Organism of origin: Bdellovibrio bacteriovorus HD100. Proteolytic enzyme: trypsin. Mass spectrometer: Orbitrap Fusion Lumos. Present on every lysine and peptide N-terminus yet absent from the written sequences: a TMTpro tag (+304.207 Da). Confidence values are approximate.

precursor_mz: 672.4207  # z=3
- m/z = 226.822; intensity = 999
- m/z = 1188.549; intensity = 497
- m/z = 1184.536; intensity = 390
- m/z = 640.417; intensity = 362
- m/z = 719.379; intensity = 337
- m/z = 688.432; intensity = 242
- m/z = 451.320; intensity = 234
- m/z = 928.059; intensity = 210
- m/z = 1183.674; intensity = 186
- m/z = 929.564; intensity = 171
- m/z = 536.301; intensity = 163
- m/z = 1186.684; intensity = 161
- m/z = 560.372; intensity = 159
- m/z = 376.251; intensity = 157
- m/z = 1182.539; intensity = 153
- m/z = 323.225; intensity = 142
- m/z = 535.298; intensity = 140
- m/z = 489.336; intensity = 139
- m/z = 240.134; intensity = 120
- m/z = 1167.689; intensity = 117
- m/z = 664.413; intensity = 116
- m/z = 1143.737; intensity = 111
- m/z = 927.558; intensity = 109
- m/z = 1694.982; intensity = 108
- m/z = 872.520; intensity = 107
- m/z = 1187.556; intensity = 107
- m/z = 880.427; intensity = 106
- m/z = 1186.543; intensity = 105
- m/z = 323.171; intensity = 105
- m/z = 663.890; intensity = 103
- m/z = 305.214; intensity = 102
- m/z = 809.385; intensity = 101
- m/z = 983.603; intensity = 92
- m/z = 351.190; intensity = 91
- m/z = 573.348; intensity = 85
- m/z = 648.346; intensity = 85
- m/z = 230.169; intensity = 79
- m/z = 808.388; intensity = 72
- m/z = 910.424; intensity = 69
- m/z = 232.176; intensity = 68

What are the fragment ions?
y1 +K at 451.320; y4 +PYK at 1143.737; y6++ +PS at 664.413; b1 +A at 376.251; b2 +L at 489.336; b3 +A at 560.372; b4 +Q at 688.432; b6 +PS at 872.520; cleaved tag at 305.214

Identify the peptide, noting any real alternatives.
ALAQPSPYKK (confidence 0.99)